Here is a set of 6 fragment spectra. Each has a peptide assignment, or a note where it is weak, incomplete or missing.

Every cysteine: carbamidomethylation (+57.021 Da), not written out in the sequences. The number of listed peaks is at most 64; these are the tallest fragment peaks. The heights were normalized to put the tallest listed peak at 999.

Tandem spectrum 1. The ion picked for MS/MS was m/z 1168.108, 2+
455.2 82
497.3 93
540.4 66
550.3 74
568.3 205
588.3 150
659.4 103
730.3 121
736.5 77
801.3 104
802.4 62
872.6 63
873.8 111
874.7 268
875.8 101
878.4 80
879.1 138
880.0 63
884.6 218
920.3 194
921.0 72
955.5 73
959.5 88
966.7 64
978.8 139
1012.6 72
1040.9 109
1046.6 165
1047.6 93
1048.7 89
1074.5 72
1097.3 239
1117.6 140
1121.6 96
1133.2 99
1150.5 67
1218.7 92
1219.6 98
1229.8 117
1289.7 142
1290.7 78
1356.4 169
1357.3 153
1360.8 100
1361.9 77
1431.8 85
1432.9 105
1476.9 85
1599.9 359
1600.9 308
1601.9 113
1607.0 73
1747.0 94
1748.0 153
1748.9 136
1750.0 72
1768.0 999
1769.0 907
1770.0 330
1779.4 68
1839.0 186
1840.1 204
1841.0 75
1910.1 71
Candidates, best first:
* AAIGLAAPAPAAAATASSAAAAGAGGGNR	99%
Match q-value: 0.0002
Identified fragments: y7 at 588.3, y8 at 659.4, y9 at 730.3, y10 at 801.3, y11 at 872.6, y12 at 959.5, y17 at 1360.8, y18 at 1431.8, y20 at 1599.9, y22 at 1768.0, y22++ at 884.6, y23 at 1839.0, y23++ at 920.3, y24 at 1910.1, y24++ at 955.5, y26++ at 1040.9, y27++ at 1097.3, b6 at 497.3, b7 at 568.3, b9 at 736.5, b22 at 1748.0, a7 at 540.4, b13 or y13 at 1046.6, y14 or b14 at 1117.6, y15 or b15 at 1218.7, y16 or b16 at 1289.7, y10 M+1 at 802.4, y17 M+1 at 1361.9, y20 M+1 at 1600.9, b22 M+1 at 1748.9, y22 M+1 at 1769.0, y23 M+1 at 1840.1

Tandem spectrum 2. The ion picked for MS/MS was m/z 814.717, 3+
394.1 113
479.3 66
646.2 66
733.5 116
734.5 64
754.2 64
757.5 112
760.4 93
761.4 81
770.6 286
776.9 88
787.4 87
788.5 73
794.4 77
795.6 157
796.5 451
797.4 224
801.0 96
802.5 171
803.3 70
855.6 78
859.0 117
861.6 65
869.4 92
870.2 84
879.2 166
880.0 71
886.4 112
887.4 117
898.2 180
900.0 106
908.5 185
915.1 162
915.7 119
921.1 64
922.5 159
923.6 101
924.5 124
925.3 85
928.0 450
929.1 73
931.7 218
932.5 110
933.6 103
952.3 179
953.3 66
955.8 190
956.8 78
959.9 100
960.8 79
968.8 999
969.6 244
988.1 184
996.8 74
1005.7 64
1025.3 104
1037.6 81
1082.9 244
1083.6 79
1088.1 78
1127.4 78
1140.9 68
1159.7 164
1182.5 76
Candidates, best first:
* YDDLPEMAFYMVGGIHEVVEK	90%
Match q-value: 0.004
Identified fragments: y15++ at 855.6, y17++ at 968.8, y17+++ at 646.2, y18++ at 1025.3, y19++ at 1082.9, b3 at 394.1, b6 at 733.5, b14++ at 795.6, b6 M+1 at 734.5

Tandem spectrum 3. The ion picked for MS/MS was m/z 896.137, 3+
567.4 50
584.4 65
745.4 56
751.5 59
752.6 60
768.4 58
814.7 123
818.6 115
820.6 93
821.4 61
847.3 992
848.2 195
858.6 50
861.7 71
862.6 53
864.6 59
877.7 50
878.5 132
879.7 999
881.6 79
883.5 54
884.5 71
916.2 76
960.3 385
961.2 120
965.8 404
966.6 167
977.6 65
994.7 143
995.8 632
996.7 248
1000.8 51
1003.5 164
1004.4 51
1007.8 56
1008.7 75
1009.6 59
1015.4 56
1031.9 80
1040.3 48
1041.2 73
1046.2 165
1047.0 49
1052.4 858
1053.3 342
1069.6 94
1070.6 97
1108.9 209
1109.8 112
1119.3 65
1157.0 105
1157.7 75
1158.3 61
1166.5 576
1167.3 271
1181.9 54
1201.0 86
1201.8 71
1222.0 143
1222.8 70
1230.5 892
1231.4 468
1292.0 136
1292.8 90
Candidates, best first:
* NLQDIIAILGMDELSEEDKLTVAR	90%
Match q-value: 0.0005
Identified fragments: y14++ at 818.6, y15++ at 847.3, y17++ at 960.3, y18++ at 995.8, y19++ at 1052.4, y20++ at 1108.9, y21++ at 1166.5, y22++ at 1230.5, y22+++ at 820.6, b5 at 584.4, b7 at 768.4, b8 at 881.6, b9 at 994.7, b16++ at 878.5, b5-NH3 at 567.4, b7-NH3 at 751.5, b9-NH3 at 977.6

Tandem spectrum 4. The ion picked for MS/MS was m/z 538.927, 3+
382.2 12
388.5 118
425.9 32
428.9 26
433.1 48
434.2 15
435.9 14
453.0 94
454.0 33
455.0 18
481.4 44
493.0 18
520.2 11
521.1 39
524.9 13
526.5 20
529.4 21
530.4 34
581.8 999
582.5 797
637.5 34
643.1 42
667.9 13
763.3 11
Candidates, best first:
* SM[+15.9949]QAAAAAAAAGAAGSGHK	40%
Identified fragments: b13++ at 530.4, y15-H2O++ at 582.5

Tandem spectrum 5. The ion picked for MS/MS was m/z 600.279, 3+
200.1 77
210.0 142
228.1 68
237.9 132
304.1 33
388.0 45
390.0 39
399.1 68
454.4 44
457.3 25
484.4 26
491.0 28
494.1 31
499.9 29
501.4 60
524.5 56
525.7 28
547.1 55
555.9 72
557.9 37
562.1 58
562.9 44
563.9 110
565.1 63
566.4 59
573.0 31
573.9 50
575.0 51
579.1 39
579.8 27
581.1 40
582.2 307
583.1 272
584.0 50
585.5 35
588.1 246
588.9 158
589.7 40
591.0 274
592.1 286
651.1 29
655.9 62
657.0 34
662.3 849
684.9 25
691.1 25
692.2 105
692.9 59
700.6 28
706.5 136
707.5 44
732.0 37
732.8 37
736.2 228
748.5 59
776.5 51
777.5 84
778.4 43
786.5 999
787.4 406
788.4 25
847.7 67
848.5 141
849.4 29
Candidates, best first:
* NICTEAGM[+15.9949]FAIRDER	80%
Identified fragments: y2 at 304.1, y11++ at 655.9, y12++ at 706.5, y13++ at 786.5, b2 at 228.1, y10-H2O++ at 582.2, y13-H2O++ at 777.5, a2 at 200.1, b2-H2O or y3++ at 210.0

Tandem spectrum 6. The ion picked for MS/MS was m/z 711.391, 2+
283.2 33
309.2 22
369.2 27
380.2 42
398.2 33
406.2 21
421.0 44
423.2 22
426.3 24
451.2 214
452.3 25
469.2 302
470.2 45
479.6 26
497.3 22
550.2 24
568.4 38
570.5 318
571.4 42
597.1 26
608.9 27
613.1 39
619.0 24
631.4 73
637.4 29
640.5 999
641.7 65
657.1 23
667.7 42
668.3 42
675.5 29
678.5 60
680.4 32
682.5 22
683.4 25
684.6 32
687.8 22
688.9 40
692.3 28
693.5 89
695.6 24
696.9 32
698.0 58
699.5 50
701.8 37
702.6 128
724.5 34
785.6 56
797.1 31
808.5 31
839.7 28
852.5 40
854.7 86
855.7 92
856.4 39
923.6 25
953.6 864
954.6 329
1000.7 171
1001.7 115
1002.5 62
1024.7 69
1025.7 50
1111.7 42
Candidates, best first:
* AAPASAPAPAATAAGVK	90%
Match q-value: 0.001
Identified fragments: y9 at 785.6, y10 at 856.4, y11 at 953.6, y12 at 1024.7, y13 at 1111.7, y15++ at 640.5, b5 at 398.2, b6 at 469.2, b8 at 637.4, b5-H2O at 380.2, b6-H2O at 451.2, a4 at 283.2, prec-H2O++ at 702.6, b6-H2O M+1 at 452.3, b6 M+1 at 470.2, y11 M+1 at 954.6, y12 M+1 at 1025.7

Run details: The biological material was derived from Chlamydomonas reinhardtii. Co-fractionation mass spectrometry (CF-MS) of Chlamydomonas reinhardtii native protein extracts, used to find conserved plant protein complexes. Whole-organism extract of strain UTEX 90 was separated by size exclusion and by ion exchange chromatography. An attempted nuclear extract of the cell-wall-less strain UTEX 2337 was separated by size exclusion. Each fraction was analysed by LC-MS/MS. Proteolytic enzyme: trypsin. The fragment scans are low resolution (about ±0.5 m/z).